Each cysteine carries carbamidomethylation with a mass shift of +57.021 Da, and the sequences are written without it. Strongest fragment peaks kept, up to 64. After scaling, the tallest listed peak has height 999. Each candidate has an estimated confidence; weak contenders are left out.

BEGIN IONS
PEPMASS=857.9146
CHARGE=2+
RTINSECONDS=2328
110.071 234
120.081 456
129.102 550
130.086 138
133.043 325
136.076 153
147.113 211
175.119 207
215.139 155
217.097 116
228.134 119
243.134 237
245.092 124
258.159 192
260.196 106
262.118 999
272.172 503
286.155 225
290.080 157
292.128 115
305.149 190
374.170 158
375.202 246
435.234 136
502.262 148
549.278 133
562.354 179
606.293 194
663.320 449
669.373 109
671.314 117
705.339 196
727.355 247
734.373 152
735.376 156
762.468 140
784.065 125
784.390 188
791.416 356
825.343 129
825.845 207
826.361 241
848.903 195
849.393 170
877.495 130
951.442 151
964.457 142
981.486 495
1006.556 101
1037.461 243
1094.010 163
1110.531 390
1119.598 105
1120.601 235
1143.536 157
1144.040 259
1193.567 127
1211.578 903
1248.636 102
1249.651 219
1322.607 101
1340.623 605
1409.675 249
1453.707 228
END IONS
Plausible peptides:
- FNLETEW(kyn)KNNYPR (90%)
Modifications: oxidation to kynurenine on W7
Elemental formula: C77H111N21O24
Matched intensity: 54%
Protein's organism: Homo sapiens
Interpreted peaks:
175.119 → y1
272.172 → y2
435.234 → y3
549.278 → y4
663.320 → y5
791.416 → y6
981.486 → y7
1110.531 → y8
1211.578 → y9
606.293 → y9^2
1340.623 → y10
1453.707 → y11
727.355 → y11^2
262.118 → b2
375.202 → b3
964.457 → y7-17
1193.567 → y9-18
1322.607 → y10-18
245.092 → b2-17
848.903 → p-18^2
849.393 → p-17^2
215.139 → LE-28 internal
228.134 → NL internal
243.134 → LE internal
120.081 → imm. F
136.076 → imm. Y

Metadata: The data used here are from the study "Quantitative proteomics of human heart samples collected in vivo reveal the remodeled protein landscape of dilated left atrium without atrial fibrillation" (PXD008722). Sampled organism(s): Homo sapiens. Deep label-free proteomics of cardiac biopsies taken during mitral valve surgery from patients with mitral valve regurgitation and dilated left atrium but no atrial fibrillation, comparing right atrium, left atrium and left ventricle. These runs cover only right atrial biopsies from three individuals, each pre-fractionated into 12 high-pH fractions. Experimental condition: material: right atrium biopsy; clinical group: mitral valve regurgitation; fraction: 10. Protein cleavage by trypsin. Instrument = Q Exactive; fragmentation = HCD.